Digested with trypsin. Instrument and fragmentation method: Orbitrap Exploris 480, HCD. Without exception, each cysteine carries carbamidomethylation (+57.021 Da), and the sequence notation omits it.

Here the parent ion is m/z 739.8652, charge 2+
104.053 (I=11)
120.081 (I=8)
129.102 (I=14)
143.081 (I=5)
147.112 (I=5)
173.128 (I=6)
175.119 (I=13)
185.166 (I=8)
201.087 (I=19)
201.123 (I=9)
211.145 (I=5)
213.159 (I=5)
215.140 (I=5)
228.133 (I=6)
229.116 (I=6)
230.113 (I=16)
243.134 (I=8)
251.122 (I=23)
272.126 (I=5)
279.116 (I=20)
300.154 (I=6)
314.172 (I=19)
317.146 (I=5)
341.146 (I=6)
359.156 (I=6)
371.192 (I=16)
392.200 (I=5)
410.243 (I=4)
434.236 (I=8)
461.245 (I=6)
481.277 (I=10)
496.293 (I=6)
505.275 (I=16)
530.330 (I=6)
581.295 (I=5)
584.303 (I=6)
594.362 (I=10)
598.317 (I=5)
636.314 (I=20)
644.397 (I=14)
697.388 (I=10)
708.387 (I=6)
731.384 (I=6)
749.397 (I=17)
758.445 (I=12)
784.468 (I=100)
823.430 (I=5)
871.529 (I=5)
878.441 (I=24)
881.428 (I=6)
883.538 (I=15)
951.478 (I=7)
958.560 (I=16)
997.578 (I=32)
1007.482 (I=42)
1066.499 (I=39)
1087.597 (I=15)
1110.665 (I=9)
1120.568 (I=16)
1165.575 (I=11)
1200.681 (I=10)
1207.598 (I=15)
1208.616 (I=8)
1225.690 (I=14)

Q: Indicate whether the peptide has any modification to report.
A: Nope.

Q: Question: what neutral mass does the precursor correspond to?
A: Multiplying (m/z − 1.00728) by 2 gives a neutral mass of 1477.716 Da.

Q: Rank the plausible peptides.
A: GDVSLEELMASATR
Posterior probability: 99%

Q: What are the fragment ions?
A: 1007.48 [y9], 878.44 [y8], 636.31 [y6], 749.40 [y7], 1120.57 [y10], 505.28 [y5], 230.11 [int. ASA], 1207.60 [y11], 175.12 [y1], 104.05 [M immonium], 434.24 [y4], 341.15 [b4-H2O], 359.16 [b4], 731.38 [y7-H2O], 272.13 [b3]
Looks chimeric with: MFLESINPSLISK, 2+, precursor 739.90. Ions: 147.11 [y1], 279.12 [b2], 392.20 [b3], 644.40 [y6], 758.45 [y7], 871.53 [y8], 958.56 [y9], 1087.60 [y10], 1200.68 [y11]